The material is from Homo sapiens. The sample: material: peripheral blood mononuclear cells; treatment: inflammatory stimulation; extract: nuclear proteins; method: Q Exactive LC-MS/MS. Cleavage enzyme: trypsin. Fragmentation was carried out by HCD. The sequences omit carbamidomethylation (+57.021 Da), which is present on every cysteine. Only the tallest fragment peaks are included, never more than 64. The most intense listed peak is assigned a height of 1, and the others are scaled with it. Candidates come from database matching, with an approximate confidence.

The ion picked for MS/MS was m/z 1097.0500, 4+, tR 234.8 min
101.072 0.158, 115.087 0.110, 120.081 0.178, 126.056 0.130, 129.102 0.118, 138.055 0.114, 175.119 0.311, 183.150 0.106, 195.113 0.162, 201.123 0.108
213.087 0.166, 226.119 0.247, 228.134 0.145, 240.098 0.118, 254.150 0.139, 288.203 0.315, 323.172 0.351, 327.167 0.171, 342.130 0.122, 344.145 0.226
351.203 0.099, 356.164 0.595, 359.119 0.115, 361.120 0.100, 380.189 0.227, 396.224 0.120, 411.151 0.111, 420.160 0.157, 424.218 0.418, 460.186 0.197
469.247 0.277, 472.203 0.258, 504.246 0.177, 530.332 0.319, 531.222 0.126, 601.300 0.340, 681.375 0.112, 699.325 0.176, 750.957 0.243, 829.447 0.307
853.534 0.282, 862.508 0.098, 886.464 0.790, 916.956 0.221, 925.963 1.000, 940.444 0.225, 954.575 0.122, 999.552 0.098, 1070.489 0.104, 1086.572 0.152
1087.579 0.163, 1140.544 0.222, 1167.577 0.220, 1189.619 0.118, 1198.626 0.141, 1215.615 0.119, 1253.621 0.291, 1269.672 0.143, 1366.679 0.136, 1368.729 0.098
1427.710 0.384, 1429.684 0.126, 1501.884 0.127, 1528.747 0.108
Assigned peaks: 175.12 [y1]; 288.20 [y2]; 530.33 [y4]; 829.45 [y7]; 886.46 [y8]; 999.55 [y9]; 1086.57 [y10]; 1215.62 [y11]; 1427.71 [y13]; 1528.75 [y14]; 925.96 [y17(2+)]; 601.30 [b5]; 916.96 [y17-H2O(2+)]; 940.44 [b8-NH3]; 1167.58 [b10-H2O]; 323.17 [int PPQ]; 327.17 [int PQT]; 342.13 [int PDE]; 344.15 [int IDD]; 359.12 [int DDQ]; 424.22 [int PPQT]; 472.20 [int IDDQ]; 101.07 [immonium Q]; 1087.58 [y10 iso1]
Assignment: CLVIDDQLN[Deamidated]ILPISSHVATMEALPPQTPDESLGPSDLELR
Estimated confidence: 60%
Alternatives: CLVIDDQLNILPISSHVATMEALPPQTPDESLGPSDLELR isolated at M+1, probability 15%; CLVIDDQ[Deamidated]LNILPISSHVATMEALPPQTPDESLGPSDLELR, probability 15%
Protein: RNA cytidine acetyltransferase (NAT10, Q9H0A0)
Location: 197-236
Species: Homo sapiens
Measured neutral mass: 4384.171 Da